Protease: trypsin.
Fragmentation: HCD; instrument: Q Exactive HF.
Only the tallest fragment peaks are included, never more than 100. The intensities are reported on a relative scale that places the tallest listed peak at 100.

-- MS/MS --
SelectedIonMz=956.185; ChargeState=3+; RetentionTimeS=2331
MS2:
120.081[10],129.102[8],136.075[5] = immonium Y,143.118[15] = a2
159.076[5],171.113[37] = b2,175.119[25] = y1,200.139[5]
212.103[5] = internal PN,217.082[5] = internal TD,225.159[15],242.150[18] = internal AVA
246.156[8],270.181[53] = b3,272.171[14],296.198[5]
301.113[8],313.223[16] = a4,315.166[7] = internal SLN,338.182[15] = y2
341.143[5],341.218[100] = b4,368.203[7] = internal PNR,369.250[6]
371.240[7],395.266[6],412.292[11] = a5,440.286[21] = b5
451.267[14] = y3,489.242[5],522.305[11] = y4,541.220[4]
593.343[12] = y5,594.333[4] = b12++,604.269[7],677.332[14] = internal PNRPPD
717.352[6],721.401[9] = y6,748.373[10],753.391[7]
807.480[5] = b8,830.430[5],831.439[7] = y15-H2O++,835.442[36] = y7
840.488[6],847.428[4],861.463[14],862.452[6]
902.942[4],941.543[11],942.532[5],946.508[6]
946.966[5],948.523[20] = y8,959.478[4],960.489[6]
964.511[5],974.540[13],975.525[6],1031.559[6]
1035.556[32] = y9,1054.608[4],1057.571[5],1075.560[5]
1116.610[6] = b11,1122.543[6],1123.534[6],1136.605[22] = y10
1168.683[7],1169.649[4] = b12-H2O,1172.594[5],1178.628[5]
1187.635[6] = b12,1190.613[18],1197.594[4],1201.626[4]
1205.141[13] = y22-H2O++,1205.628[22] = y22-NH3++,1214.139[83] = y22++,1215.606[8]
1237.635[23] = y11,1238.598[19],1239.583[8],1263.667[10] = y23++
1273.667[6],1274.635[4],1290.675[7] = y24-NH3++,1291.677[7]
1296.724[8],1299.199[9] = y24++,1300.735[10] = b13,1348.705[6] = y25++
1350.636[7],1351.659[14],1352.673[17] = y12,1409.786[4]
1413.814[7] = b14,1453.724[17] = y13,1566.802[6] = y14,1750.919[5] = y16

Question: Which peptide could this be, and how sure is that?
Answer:
- VAVAVPNRPPDAILTDTTSLNQAALYR	very high

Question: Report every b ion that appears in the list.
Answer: b2, b3, b4, b5, b8, b11, b12, b13 and b14.

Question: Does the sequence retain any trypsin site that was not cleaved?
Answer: It has none.

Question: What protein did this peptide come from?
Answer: Peroxisomal multifunctional enzyme type 2 (HSD17B4, A0A3Q2L8I3), residues 714 to 740 (not unique: other genes encoding it, 1).